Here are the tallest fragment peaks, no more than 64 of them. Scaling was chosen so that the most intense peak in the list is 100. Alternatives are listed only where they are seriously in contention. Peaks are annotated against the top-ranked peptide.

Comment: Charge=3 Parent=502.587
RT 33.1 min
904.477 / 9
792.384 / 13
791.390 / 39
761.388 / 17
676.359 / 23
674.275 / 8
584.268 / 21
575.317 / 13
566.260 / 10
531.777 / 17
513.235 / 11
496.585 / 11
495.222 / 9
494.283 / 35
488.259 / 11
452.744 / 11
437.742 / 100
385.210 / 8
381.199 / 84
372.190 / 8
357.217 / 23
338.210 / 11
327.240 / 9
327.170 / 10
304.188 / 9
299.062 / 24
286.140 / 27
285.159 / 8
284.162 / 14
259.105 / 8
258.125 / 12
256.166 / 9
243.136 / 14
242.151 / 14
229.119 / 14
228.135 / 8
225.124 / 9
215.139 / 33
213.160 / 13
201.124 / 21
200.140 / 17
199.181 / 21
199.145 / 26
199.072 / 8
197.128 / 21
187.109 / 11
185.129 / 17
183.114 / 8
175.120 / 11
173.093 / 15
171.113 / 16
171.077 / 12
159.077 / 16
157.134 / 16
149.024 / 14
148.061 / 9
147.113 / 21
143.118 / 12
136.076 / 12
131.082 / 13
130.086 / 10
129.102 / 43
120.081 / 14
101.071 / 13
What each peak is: y1 +K at 147.11; y5 at 575.32; y6 +T at 676.36; y7 +D at 791.39; y8 +L at 904.48; y8 2+ at 452.74; y9 2+ +A at 488.26; y10 2+ +S at 531.78; y1-H2O at 129.10; y1-NH3 at 130.09; y2-H2O at 200.14; y2-NH3 at 201.12; b2-NH3 at 199.07; b5-H2O at 513.24; b6-H2O at 584.27; a1 at 101.07; p-H2O 3+ at 496.59
Assignment: QSDLSALDTDNKAK
Match confidence: 99%
Formula: C61H104N18O26 | Monoisotopic mass: 1504.7369 Da | Explained intensity: 27% | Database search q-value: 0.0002 | Observed mass: 1504.739 Da | Residues whose order the peaks leave open: Q1-L4, D10-A13

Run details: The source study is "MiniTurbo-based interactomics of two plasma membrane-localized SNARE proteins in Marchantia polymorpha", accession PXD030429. The sample is from Marchantia polymorpha. The proteins were cleaved with trypsin. Mass spectrometer: Q Exactive. Fragmentation method: HCD.